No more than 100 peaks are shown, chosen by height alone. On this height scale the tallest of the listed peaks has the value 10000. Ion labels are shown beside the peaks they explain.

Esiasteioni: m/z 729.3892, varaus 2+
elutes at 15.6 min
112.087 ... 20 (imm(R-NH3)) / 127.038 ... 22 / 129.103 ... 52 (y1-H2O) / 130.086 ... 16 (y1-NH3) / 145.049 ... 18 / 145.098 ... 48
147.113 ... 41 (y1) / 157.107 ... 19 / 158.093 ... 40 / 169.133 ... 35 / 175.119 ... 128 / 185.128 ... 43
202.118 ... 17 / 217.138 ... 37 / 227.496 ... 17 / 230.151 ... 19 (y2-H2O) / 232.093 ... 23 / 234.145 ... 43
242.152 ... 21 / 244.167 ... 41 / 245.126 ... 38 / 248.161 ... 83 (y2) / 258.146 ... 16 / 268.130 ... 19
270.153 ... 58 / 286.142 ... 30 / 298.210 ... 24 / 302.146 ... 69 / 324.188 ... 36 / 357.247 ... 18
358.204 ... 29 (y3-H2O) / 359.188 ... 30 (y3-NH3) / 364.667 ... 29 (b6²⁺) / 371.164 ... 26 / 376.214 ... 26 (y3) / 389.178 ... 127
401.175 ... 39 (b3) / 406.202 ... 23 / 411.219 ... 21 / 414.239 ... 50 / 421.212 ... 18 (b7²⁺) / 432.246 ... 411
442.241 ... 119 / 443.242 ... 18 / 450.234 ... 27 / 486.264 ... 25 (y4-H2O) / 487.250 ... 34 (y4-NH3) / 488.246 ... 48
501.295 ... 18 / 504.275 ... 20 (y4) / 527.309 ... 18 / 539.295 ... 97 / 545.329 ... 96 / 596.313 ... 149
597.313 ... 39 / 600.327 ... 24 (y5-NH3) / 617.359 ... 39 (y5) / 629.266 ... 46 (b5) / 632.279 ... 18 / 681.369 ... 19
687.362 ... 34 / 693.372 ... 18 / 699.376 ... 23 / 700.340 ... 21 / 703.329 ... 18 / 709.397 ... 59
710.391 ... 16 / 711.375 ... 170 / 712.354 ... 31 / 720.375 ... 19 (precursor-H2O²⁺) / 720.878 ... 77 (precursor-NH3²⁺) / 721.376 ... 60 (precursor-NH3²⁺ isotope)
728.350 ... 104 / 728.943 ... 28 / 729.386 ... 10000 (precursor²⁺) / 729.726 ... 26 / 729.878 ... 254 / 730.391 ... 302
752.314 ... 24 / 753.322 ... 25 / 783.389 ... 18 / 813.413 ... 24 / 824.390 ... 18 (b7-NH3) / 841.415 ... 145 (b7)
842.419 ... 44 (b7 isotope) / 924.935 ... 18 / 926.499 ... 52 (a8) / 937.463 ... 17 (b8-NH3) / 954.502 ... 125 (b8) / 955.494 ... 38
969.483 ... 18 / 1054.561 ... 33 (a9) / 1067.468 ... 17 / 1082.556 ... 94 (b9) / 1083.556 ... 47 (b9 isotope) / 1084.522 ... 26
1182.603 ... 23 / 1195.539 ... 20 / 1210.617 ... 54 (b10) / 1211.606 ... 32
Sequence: REDNNVLLQQTK
Est. probability: 99%
Modifications: none; Error: +0.3 ppm; Explained intensity: 76%; Cleavages seen: 8 of 11; Protein: Desmoglein 2 (DSG2, A0AAA9RYG1); Protein positions: 630-641; Precursor neutral mass: 1456.764 Da; Stretches of unproven order: R1-D3

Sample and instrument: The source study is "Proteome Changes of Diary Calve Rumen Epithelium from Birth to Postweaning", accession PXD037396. Sample origin: Bos taurus. The sample: strain: Holstein; material: rumen epithelium. The peptides come from proteins digested with trypsin. The instrument in this experiment was Q Exactive HF; ions were fragmented by HCD.